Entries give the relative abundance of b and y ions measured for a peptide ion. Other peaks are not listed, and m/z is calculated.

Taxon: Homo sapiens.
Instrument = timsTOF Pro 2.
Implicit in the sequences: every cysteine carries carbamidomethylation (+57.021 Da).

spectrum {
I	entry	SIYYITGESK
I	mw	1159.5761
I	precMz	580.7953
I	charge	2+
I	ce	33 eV
#	mass	INTENSITY (%)	Annotation
1	1073.551	34	y9
2	960.467	94	y8
3	798.403	52	b7
4	797.404	52	y7
5	634.341	51	y6
6	521.257	100	y5
7	420.209	69	y4
8	364.187	81	b3
}

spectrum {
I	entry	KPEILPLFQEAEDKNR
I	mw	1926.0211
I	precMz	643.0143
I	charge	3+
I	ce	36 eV
#	mass	INTENSITY (%)	Annotation
1	1395.752	14	b12
2	1346.670	25	y11
3	1249.617	22	y10
4	1195.672	24	b10
5	1136.533	4	y9
6	1066.630	26	b9
7	989.465	45	y8
8	938.571	31	b8
9	899.970	100	y15 2+
10	861.406	23	y7
11	851.444	37	y14 2+
12	791.503	27	b7
13	732.363	28	y6
14	730.381	17	y12 2+
15	678.419	31	b6
16	673.839	34	y11 2+
17	661.326	10	y5
18	581.366	32	b5
19	568.770	34	y9 2+
20	532.284	21	y4
21	495.236	28	y8 2+
22	468.282	4	b4
23	417.257	16	y3
24	366.685	54	y6 2+
25	339.713	55	b6 2+
}

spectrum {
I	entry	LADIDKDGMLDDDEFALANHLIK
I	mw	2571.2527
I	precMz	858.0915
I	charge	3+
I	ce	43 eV
#	mass	INTENSITY (%)	Annotation
1	1546.658	24	b14
2	1417.615	13	b13
3	1385.706	13	y12
4	1270.679	41	y11
5	1230.092	30	y22 2+
6	1213.581	25	b22 2+
7	1194.573	43	y21 2+
8	1187.561	6	b11
9	1157.039	47	b21 2+
10	1155.652	11	y10
11	1137.060	41	y20 2+
12	1100.497	22	b20 2+
13	1080.518	96	y19 2+
14	1072.534	32	b10
15	1026.609	46	y9
16	959.450	38	b9
17	958.957	78	y17 2+
18	939.427	36	b17 2+
19	901.443	40	y16 2+
20	882.885	50	b16 2+
21	879.541	50	y8
22	847.367	50	b15 2+
23	828.410	30	b8
24	808.504	100	y7
25	807.412	48	y14 2+
26	773.833	33	b14 2+
27	771.388	48	b7
28	709.311	34	b13 2+
29	695.420	95	y6
30	693.357	47	y12 2+
31	656.361	36	b6
32	651.798	54	b12 2+
33	635.843	58	y11 2+
34	624.383	25	y5
35	578.330	60	y10 2+
36	528.266	49	b5
37	513.808	43	y9 2+
38	510.340	6	y4
39	480.229	39	b9 2+
40	440.274	48	y8 2+
41	413.239	38	b4
42	404.756	67	y7 2+
43	373.281	40	y3
44	300.155	40	b3
}

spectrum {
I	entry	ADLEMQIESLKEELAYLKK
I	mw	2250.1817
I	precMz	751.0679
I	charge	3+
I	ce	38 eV
#	mass	INTENSITY (%)	Annotation
1	1450.815	42	y12
2	1234.741	24	y10
3	1121.656	45	y9
4	1090.580	52	y18 2+
5	1033.066	56	y17 2+
6	993.562	66	y8
7	976.524	73	y16 2+
8	930.424	31	b8
9	912.003	79	y15 2+
10	864.519	39	y7
11	846.483	81	y14 2+
12	815.406	76	b14 2+
13	801.381	48	b7
14	782.453	100	y13 2+
15	735.476	16	y6
16	725.911	79	y12 2+
17	688.297	87	b6
18	661.390	60	y11 2+
19	622.392	40	y5
20	560.238	56	b5
21	551.355	51	y4
22	429.198	73	b4
23	300.155	83	b3
}

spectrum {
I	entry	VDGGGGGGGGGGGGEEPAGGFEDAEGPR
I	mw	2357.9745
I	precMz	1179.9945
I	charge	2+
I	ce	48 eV
#	mass	INTENSITY (%)	Annotation
1	1688.715	40	y18
2	1517.650	50	y15
3	1202.544	50	y12
4	1157.445	96	b16
5	1034.454	46	y10
6	1028.403	36	b15
7	977.432	47	y9
8	920.411	10	y8
9	785.317	84	b12
10	728.296	10	b11
11	671.274	96	b10
12	644.300	65	y6
13	458.236	100	y4
14	329.193	96	y3
}

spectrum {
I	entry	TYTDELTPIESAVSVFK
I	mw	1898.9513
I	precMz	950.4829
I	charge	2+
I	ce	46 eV
#	mass	INTENSITY (%)	Annotation
1	1635.848	10	y15
2	1534.800	5	y14
3	1507.716	4	b14
4	1420.684	4	b13
5	1419.773	6	y13
6	1321.616	3	b12
7	1290.730	10	y12
8	1250.579	8	b11
9	1177.646	42	y11
10	1163.547	6	b10
11	1076.599	100	y10
12	1034.504	3	b9
13	979.546	8	y9
14	921.420	11	b8
15	866.462	7	y8
16	824.367	36	b7
17	737.419	13	y7
18	723.320	37	b6
19	650.387	4	y6
20	610.235	32	b5
21	579.350	15	y5
22	481.193	17	b4
23	480.282	22	y4
24	393.250	4	y3
25	366.166	10	b3
26	294.181	12	y2
27	265.118	11	b2
}

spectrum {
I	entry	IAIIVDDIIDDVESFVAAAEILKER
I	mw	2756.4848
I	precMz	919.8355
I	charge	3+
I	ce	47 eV
#	mass	INTENSITY (%)	Annotation
1	1333.747	72	y12
2	1174.105	11	y21 2+
3	1124.571	68	y20 2+
4	1099.647	40	y10
5	1067.057	73	y19 2+
6	1000.579	54	y9
7	953.002	98	y17 2+
8	929.541	43	y8
9	896.460	85	y16 2+
10	858.504	53	y7
11	500.793	100	y9 2+
12	411.297	95	b4
13	298.213	87	b3
}